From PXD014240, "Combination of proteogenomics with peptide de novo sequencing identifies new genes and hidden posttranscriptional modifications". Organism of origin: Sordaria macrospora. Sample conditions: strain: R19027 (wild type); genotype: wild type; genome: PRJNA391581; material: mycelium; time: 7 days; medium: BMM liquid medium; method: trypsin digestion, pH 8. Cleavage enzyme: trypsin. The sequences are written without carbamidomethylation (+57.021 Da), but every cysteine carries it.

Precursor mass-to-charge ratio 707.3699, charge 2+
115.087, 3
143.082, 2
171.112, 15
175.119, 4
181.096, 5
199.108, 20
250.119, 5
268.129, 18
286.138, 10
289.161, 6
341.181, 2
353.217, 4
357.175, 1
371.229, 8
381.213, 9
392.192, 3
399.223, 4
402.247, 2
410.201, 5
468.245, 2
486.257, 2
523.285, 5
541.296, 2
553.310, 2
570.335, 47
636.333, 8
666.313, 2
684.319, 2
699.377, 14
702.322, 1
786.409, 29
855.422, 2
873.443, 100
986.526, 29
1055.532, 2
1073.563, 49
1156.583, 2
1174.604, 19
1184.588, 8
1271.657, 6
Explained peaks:
175.119: y_1
289.161: y_2
402.247: y_3
570.335: y_5
699.377: y_6
786.409: y_7
873.443: y_8
986.526: y_9
1073.563: y_10
1174.604: y_11
1271.657: y_12
636.333: y_12++
143.082: b_2
341.181: b_4
541.296: b_6
553.310: y_5-NH3
410.201: b_5-H2O
523.285: b_6-H2O
115.087: a_2
171.112: int(PT-CO)
181.096: int(PT-H2O)
199.108: int(PT)
268.129: int(PTS-H2O)
286.138: int(PTS)
357.175: int(APTS)
399.223: int(PTSI)
486.257: int(PTSIS)
Rank 1: AAPTSISSEPAINR
Probability correct: 0.99
Monoisotopic mass: 1412.7260 Da; Error: -0.5 ppm; Backbone bonds with an ion: 11 of 13; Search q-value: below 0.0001; Protein: AP-3 complex subunit delta (SMACR_08352, A0A8S8ZNZ5); Taxon: Sordaria macrospora; Precursor neutral mass: 1412.725 Da; Order not fixed by the main ion series: P10-A11